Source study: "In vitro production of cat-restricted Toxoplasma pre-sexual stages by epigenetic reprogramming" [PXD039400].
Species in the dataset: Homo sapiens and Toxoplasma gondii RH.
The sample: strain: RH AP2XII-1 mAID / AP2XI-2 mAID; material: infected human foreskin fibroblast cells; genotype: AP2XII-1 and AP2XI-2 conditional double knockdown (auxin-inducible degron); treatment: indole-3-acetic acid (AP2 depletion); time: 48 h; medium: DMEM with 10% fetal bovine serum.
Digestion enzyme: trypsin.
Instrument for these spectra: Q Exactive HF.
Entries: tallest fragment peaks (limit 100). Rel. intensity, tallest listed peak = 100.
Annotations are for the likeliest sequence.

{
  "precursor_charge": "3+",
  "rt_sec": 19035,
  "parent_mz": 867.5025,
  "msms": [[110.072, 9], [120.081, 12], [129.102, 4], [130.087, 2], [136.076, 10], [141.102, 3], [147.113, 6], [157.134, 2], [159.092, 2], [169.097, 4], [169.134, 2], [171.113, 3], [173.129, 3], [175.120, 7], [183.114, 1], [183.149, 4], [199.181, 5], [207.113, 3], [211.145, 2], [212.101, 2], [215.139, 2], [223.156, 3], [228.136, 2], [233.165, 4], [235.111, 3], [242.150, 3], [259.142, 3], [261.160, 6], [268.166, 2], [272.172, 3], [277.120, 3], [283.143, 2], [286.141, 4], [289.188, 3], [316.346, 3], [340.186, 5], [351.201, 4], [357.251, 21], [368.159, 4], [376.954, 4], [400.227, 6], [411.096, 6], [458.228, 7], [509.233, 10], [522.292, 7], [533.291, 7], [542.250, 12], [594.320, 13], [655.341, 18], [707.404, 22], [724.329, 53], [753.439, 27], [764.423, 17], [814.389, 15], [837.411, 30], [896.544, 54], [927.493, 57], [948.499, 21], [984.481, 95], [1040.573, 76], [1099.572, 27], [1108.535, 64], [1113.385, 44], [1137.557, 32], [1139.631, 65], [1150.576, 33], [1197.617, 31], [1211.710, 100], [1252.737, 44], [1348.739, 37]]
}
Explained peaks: 147.113: y1; 357.251: y3; 896.544: y8; 1211.710: y11; 1348.739: y12; 594.320: b5; 707.404: b6; 764.423: b7; 927.493: b8; 1040.573: b9; 1139.631: b10; 1252.737: b11; 129.102: y1-H2O; 130.087: y1-NH3; 199.181: a2; 141.102: internal PA-CO; 169.097: internal PA; 171.113: internal LG; 183.149: internal LP-CO; 211.145: internal LP; 215.139: internal LT; 340.186: internal PEI; 655.341: internal PAFPEI; 110.072: immonium H; 120.081: immonium F; 136.076: immonium Y
Call: LLTEHLGYLVLHPAFPEISLPIK
Confidence: very strong, 99%
Lower-ranked matches: n/a
Chemical formula: C126H198N28O31 | Theoretical neutral mass: 2599.4778 Da | Error: +3.0 ppm | Share of listed intensity explained: 50% | Bonds covered: 11 of 22 | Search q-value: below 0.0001 | Organism: Toxoplasma gondii | Precursor neutral mass: 2599.486 Da